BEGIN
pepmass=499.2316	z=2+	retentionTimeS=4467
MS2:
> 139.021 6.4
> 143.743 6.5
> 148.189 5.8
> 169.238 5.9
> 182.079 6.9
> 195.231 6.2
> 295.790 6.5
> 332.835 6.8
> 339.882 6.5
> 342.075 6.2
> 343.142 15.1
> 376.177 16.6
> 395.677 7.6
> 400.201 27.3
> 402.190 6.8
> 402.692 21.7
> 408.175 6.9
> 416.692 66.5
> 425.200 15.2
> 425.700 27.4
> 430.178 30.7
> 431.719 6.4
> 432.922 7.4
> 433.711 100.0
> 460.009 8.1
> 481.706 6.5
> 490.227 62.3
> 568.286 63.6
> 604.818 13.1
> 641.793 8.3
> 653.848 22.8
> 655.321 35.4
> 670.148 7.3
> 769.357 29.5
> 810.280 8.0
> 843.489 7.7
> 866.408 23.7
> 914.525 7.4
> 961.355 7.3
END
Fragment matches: y3 +PHF (400.201); y5 +PA (568.286); y6 +S (655.321); y7 +N (769.357); y8 +P (866.408); y8^2 (433.711); b3 +MPN (343.142); b4 +S (430.178); b8^2 (416.692); y7-H2O^2 (376.177); y8-NH3^2 (425.200); b8-NH3^2 (408.175); precursor-H2O^2 (490.227)
Likeliest peptide: MPNSPAPHF
Confidence: firm, 99%
Modifications: none | Molecular formula: C45H64N12O12S | Matched intensity: 67% | Cleavages seen: 6 of 8 | Species: Homo sapiens | Precursor neutral mass: 996.449 Da | Order not fixed by the main ion series: P5-A6, P7-H8

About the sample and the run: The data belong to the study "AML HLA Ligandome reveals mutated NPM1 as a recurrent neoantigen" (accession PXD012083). The specimen is from Homo sapiens. Conditions of this sample: material: peripheral blood mononuclear cells; clinical group: acute myeloid leukemia; extract: HLA-bound peptides (immunoprecipitation). The peptides went into the measurement without being digested by a protease. The data were collected using CID fragmentation.